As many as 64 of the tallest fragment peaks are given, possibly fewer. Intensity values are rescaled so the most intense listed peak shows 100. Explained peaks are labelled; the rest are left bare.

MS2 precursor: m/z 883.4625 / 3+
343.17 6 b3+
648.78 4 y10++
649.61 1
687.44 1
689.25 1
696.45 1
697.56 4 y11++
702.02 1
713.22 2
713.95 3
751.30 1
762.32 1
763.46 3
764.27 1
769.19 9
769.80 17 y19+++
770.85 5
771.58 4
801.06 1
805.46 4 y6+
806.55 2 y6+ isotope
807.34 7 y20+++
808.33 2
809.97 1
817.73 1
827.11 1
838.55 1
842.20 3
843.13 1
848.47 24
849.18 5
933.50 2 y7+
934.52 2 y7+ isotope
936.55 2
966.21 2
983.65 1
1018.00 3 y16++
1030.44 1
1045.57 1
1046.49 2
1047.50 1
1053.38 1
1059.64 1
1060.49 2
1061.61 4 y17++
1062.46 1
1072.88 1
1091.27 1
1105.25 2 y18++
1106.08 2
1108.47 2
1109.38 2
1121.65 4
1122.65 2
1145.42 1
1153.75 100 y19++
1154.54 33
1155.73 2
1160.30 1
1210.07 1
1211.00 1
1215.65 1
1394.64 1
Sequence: NDIPSSYM(ox)ALFPHLLQPVLWER(+6)
Posterior probability: 99%
Next best: -
Modifications: oxidation on M8 and a heavy SILAC label on R22
Precursor mass error: +3.5 ppm
Share of listed intensity explained: 52%
Bond coverage: 9 of 21
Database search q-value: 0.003
Protein: Exportin-2 (CSE1L, P55060)
Species: Homo sapiens
Neutral mass: 2647.366 Da
Stretches of unproven order: N1-D2, Y7-F11, H13-L15, P17-R22

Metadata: Taxon: Homo sapiens. The study identifies interaction partners of the retromer-associated sorting nexin SNX3 in human cells to understand how SNX3-retromer sorts the Wnt chaperone Wntless. GFP, GFP-SNX3 and GFP-SNX12 expressing RPE-1 cells were SILAC-labelled, immunoisolated with GFP traps, pooled and analysed together in one multiplexed LC-MS/MS dataset. Experimental condition: strain: RPE-1; material: cell lysate; extract: GFP nanotrap immunoprecipitation; silac channels: GFP (light), GFP-SNX3 (medium), GFP-SNX12 (heavy). Digested with trypsin. Acquisition: CID on LTQ Orbitrap Velos. Fragment tolerance: 0.5 m/z.